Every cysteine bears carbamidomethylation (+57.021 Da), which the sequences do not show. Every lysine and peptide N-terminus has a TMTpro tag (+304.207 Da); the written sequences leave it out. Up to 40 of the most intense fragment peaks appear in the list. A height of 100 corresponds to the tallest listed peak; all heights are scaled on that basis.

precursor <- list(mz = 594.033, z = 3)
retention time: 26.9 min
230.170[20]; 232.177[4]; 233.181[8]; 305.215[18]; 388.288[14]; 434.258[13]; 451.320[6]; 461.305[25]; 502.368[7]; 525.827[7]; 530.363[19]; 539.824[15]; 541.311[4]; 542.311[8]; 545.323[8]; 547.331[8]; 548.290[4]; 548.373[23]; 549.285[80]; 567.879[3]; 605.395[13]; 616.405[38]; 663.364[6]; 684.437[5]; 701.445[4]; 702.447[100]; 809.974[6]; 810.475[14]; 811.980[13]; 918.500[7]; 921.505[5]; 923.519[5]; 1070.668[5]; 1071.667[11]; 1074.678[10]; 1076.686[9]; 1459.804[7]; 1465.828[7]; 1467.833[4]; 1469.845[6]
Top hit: EDPKPGPK
Certainty: 99%
Modified residues: only the fixed ones
Elemental formula: C62[13C]21H137N13[15N]6O22
Intensity explained: 58%
Cleavages seen: 7 of 7
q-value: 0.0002
Measured neutral mass: 1779.077 Da
Annotated peaks: whole tag (305.22), b1 (434.26), y1 (451.32), y2-H2O (530.36), b4++ (539.82), y2 (548.37), b2 (549.29), y5++ (567.88), y3 (605.40), y6++ (616.41), y4-H2O (684.44), y4 (702.45)

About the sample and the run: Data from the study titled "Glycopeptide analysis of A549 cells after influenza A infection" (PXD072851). Conditions of this sample: organism: Homo sapiens; influenza A virus; strain: A549; material: cells; fraction: F13. Digestion was done with trypsin. Fragmentation was carried out by HCD.